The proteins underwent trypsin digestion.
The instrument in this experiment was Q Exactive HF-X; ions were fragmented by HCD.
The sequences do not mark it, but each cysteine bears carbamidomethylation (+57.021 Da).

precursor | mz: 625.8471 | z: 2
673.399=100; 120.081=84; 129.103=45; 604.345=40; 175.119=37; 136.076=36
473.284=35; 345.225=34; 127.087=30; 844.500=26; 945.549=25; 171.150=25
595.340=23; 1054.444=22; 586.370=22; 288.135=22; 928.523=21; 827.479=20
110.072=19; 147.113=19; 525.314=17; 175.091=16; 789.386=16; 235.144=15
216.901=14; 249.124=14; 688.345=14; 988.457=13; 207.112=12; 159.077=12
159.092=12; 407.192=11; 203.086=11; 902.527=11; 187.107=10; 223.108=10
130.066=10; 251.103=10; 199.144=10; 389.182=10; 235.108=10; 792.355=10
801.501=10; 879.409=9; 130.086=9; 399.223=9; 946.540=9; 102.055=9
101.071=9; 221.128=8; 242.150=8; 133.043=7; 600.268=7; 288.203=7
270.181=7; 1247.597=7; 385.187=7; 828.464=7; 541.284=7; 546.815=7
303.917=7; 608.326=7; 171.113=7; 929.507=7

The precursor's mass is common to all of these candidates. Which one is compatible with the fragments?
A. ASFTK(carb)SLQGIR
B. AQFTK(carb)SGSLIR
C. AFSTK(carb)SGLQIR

Answer: A

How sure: 0.90
Fragment assignments:
- y6, 673.399
- imm(F), 120.081
- y1, 175.119
- y4, 473.284
- y3, 345.225
- y7, 844.500
- y8, 945.549
- y5, 586.370
- b3-H2O, 288.135
- y8-NH3, 928.523
- y7-NH3, 827.479
- int. FT, 249.124
- int. SF-CO, 207.112
- b2, 159.077
- b4, 407.192
- b4-H2O, 389.182
- int. SF, 235.108
- imm(Q), 101.071
- int. FT-CO, 221.128
- int. LQ, 242.150
- y2, 288.203
- y9++, 546.815
- int. GI, 171.113